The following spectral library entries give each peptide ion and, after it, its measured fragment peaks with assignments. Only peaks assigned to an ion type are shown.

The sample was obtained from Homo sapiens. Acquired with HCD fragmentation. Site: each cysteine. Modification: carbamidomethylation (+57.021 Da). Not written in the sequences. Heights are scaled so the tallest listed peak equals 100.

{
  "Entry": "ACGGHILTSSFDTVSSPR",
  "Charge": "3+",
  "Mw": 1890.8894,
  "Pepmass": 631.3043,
  "x": [110.071, 120.081, 175.119, 217.081, 232.074, 252.109, 255.145, 263.102, 272.171, 359.203, 446.235, 483.176, 545.304, 568.265, 596.260, 646.351, 709.343, 743.367, 761.377, 792.379, 810.390, 908.445, 966.443, 984.454],
  "int": [9, 87, 22, 11, 10, 9, 24, 8, 10, 16, 100, 15, 38, 10, 21, 42, 17, 12, 48, 8, 12, 9, 14, 8],
  "assignment": ["imm H", "imm F", "y1", "int DT", "b2", "int GGH", "y2-NH3", "int FD", "y2", "y3", "y4", "b5", "y5", "a6", "b6", "y6", "b7", "y7-H2O", "y7", "b8-H2O", "b8", "y8", "b10-H2O", "b10"]
}
Match confidence: confident